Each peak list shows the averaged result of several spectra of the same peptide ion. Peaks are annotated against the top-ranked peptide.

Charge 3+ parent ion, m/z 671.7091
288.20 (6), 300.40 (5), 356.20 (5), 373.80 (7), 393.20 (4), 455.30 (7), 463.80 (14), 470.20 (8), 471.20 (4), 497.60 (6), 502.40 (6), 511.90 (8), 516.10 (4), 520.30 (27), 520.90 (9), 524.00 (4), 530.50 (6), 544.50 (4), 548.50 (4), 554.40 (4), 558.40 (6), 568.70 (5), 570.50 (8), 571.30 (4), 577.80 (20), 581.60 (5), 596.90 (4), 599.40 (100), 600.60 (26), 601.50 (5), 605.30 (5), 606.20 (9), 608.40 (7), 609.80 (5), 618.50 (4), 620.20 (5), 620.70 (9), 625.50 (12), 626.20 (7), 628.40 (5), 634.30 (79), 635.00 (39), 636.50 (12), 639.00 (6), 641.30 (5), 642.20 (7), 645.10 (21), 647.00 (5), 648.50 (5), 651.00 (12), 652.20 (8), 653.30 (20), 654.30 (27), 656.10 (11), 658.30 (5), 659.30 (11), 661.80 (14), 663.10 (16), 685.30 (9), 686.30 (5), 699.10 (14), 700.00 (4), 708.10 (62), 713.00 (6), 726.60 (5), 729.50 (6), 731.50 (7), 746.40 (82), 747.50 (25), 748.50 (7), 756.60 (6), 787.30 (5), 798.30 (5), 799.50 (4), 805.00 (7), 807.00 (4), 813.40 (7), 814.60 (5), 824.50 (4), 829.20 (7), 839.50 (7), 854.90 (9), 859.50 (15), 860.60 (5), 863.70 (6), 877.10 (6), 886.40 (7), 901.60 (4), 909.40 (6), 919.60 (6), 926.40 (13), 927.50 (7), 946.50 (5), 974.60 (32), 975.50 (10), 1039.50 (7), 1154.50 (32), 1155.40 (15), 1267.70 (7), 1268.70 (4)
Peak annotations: {"y2 +LR": 288.20, "y5 +PTI": 599.40, "y6 +F": 746.40, "y7 +I": 859.50, "y8 +D": 974.60, "b3 +NQL": 356.20, "b4 +N": 470.20, "b6 +SQ": 685.30, "b7 +Q": 813.40, "b8 +L": 926.40, "b8^2": 463.80, "b9 +I": 1039.50, "b9^2": 520.30, "b10 +D": 1154.50, "b10^2": 577.80, "b11 +I": 1267.70, "b11^2": 634.30, "b12^2 +F": 708.10, "y11-H2O^2": 656.10, "b11-H2O^2": 625.50, "b12-H2O^2": 699.10, "b15-H2O^2 or b15-NH3^2": 854.90, "y5 13C": 600.60, "b6 13C": 686.30, "y6 13C": 747.50, "y7 13C": 860.60, "b8 13C": 927.50, "y8 13C": 975.50, "b10 13C": 1155.40, "b11 13C": 1268.70}
Putative peptide: NQLNSQQLIDIFPTILR
Est. probability: 99%
Also possible: n/a
Share of listed intensity explained: 56%
Source protein: Importin-alpha re-exporter (kap109, O13671)
Protein's organism: Schizosaccharomyces pombe

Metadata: Biological source: Schizosaccharomyces pombe. Ions fragmented via CID. The fragment scans are low resolution (about ±0.5 m/z).